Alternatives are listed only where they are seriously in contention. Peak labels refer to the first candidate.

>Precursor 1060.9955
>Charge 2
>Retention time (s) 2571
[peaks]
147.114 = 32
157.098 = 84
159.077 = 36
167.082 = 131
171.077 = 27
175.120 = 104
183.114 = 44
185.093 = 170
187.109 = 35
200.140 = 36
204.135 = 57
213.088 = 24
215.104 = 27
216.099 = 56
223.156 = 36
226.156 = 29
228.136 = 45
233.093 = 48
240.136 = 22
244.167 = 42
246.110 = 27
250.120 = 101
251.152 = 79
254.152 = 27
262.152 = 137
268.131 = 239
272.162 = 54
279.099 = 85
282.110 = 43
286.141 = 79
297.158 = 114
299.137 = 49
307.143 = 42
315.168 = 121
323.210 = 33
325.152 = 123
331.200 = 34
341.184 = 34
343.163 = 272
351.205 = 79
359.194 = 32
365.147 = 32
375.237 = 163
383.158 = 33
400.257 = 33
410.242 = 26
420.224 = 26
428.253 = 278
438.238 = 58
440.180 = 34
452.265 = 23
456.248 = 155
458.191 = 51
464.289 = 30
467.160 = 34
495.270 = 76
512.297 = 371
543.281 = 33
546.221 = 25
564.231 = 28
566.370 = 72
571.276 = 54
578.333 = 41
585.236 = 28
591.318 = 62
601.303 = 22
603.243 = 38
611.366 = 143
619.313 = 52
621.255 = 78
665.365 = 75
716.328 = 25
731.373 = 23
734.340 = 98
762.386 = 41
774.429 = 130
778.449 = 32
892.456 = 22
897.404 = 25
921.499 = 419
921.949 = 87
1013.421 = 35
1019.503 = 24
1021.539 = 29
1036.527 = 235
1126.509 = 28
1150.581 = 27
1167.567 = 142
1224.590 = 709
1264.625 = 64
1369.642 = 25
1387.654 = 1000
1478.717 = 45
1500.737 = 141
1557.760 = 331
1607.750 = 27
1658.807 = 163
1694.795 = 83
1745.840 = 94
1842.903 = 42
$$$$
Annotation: 157.098 internal PS-CO, 159.077 internal TG, 167.082 internal PS-H2O, 175.120 y1, 185.093 internal PS, 213.088 internal DP, 223.156 internal HL-CO, 246.110 internal STG, 251.152 internal HL, 254.152 internal TGI-H2O, 262.152 y2, 268.131 internal PST-H2O, 272.162 internal TGI, 279.099 b2, 286.141 internal PST, 343.163 internal PSTG, 359.194 internal STGI, 375.237 y3, 456.248 internal PSTGI, 467.160 internal YGMD, 495.270 y4-NH3, 512.297 y4, 546.221 b5-H2O, 564.231 b5, 603.243 b6-H2O, 611.366 y5, 619.313 internal PSTGIY, 621.255 b6, 716.328 b7-H2O, 734.340 b7, 774.429 y6, 897.404 b8, 921.499 y7, 921.949 y16++, 1019.503 y8-NH3, 1036.527 y8, 1167.567 y9, 1224.590 y10, 1369.642 y11-H2O, 1387.654 y11, 1500.737 y12, 1557.760 y13, 1658.807 y14, 1745.840 y15, 1842.903 y16
Sequences that fit:
* YDPSTGIYGMDFYVHLSR (confidence 0.99)
Elemental formula: C97H137N23O29S
Precursor error: +4.3 ppm
Share of listed intensity explained: 70%
Bonds covered: 16 of 17
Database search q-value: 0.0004
Protein: 60S ribosomal protein L11a, putative (PF3D7_0719600, Q8IBQ6)
Location: 116-133
Species: Plasmodium falciparum

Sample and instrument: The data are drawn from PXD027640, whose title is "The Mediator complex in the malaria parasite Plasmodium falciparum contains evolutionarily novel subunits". The specimen is from Plasmodium falciparum 3D7. Sample conditions: strain: 3D7; genotype: PfMed31 HA-tagged; treatment: bait: PfMed31-HA. The enzyme used for digestion was trypsin. Instrument of acquisition: Q Exactive.